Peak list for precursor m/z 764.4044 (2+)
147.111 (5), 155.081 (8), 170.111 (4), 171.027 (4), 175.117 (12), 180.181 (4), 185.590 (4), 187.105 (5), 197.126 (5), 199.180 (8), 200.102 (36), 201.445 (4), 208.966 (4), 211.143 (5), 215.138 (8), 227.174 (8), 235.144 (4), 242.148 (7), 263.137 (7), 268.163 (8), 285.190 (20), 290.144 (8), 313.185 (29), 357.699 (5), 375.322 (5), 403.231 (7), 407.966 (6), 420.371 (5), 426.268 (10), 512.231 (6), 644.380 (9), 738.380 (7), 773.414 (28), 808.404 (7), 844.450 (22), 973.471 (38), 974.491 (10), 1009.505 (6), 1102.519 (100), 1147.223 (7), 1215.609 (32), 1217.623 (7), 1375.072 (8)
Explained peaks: y1 +R (175.117); y2 +D (290.144); y3 +L (403.231); y5 +QL (644.380); y6 +E (773.414); y7 +A (844.450); y8 +E (973.471); y9 +E (1102.519); y10 +L (1215.609); b3 +AGA (200.102); b4 +L (313.185); b5 +L (426.268); a4 (285.190); internal LL-CO (199.180); internal LL (227.174); internal QL (242.148)
Proposed peptide: AGALLEEAEQLLDR - confident
Mods: none
Formula: C65H110N18O24
Precursor mass error: +0.1 ppm
Share of listed intensity explained: 70%
Bond coverage: 10 of 13
Protein match: T-complex protein 1 subunit epsilon (CCT5, P48643)
Taxon: Homo sapiens

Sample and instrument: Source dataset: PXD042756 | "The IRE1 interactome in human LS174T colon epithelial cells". Sample organism: Homo sapiens. Affinity purification mass spectrometry in LS174T colon epithelial cells compared interaction partners of FLAG-tagged IRE1beta and IRE1alpha against empty-vector control cells. Transgene expression was induced with doxycycline, with three pulldown repeats per condition. Experimental condition: strain: LS174T; material: colon epithelial cell line. Digest: trypsin. MS/MS acquired on Q Exactive. Charge deconvolution was applied to those fragments whose charge was readable.